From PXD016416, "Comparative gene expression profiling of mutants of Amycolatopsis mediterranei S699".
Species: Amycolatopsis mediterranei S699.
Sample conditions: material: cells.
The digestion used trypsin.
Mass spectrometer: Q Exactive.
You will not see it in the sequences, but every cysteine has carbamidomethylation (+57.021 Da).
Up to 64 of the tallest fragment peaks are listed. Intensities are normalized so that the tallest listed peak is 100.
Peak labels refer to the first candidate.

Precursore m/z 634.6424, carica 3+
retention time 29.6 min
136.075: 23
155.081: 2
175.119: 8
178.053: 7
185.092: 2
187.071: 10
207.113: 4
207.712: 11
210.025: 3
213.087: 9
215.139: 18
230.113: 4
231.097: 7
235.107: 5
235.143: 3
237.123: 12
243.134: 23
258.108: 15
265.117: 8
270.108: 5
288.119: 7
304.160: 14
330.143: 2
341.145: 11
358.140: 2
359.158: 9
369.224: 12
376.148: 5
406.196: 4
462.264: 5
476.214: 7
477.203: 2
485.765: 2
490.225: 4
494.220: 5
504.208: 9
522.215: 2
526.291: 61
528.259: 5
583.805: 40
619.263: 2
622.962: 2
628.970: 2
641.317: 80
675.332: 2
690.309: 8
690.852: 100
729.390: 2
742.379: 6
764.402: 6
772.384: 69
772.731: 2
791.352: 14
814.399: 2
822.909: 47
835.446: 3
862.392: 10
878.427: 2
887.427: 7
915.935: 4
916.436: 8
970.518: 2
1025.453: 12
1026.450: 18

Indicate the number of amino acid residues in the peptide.
Its length is 19 residues.

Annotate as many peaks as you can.
Imm-Y: 136.075
y(1): 175.119
internal-GE: 187.071
internal-ET-18: 213.087
a(3): 230.113
internal-ET: 231.097
internal-TY-28: 237.123
b(3): 258.108
internal-TY: 265.117
internal-GET-18: 270.108
internal-GET: 288.119
b(4)-18: 341.145
b(4): 359.158
y(3): 369.224
y(9)^2: 462.264
a(5): 494.220
b(5)-18: 504.208
b(5): 522.215
y(11)^2: 526.291
y(12)^2: 583.805
p-17^3: 628.970
y(13)^2: 641.317
y(14)^2: 690.852
y(15)^2: 772.384
y(16)-17^2: 814.399
y(16)^2: 822.909
y(8)-17: 835.446
y(17)-18^2: 878.427
y(17)^2: 887.427
y(18)^2: 915.935
y(18)^2 iso1: 916.436

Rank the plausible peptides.
AGETYVDDGAAAGAQRPPR
Estimated probability: 99%
Probable co-eluting peptide: LEYATAEADER, 2+, precursor 634.29. Ions: b(2) 243.134, y(2) 304.160, b(3) 406.196, y(4) 490.225, y(5) 619.263, y(6) 690.309, y(7) 791.352, y(8) 862.392, y(9) 1025.453